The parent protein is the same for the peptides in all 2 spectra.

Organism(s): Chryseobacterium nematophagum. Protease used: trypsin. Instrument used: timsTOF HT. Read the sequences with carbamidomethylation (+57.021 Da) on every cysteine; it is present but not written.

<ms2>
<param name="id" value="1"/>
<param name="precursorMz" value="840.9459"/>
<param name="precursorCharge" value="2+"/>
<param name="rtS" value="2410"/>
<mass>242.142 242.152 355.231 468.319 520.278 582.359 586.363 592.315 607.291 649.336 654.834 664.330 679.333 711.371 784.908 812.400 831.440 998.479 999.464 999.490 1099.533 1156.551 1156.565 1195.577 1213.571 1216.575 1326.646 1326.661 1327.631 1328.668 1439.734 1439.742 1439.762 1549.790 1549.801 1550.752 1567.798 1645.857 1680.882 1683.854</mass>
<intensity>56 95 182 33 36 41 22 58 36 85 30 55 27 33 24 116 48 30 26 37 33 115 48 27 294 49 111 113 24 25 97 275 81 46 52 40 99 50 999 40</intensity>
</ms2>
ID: LQIIGGTWYGGEMKK
Probability correct: 99%
Fragment matches:
592.315  y5+
649.336  y6+ +G
812.400  y7+ +Y
998.479  y8+ +W
1099.533  y9+ +T
1156.551  y10+ +G
1213.571  y11+ +G
607.291  y11++
1326.646  y12+ +I
1439.734  y13+ +I
1567.798  y14+ +Q
242.152  b2+ +LQ
355.231  b3+ +I
468.319  b4+ +I
582.359  b6+ +GG
654.834  y12-H2O++
711.371  y13-H2O++
1549.790  y14-H2O+
1680.882  parent+
999.490  y8+ isotope

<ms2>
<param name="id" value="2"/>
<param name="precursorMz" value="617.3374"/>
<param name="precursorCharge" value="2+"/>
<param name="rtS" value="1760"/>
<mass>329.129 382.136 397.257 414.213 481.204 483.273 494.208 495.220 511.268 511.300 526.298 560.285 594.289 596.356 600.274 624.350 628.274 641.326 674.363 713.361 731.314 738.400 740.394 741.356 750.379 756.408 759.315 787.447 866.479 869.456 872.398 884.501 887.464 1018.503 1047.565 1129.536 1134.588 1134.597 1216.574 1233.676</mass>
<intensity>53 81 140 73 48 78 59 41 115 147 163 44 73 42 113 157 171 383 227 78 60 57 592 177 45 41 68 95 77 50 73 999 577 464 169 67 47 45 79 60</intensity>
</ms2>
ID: VSYPIYHINK
Probability correct: 99%
Fragment matches:
511.300  y4+
674.363  y5+ +Y
787.447  y6+ +I
884.501  y7+ +P
1047.565  y8+ +Y
1134.597  y9+ +S
414.213  IYH internal
511.268  PIYH internal
624.350  PIYHI internal
738.400  PIYHIN internal

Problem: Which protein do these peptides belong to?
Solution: Phosphoenolpyruvate carboxykinase (ATP) (pckA, A0A3M7TBK3).

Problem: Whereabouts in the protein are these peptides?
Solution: LQIIGGTWYGGEMKK (194-208), VSYPIYHINK (328-337).

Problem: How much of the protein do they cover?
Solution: Residues covered: 25; residues in the protein: 539; coverage: 5%.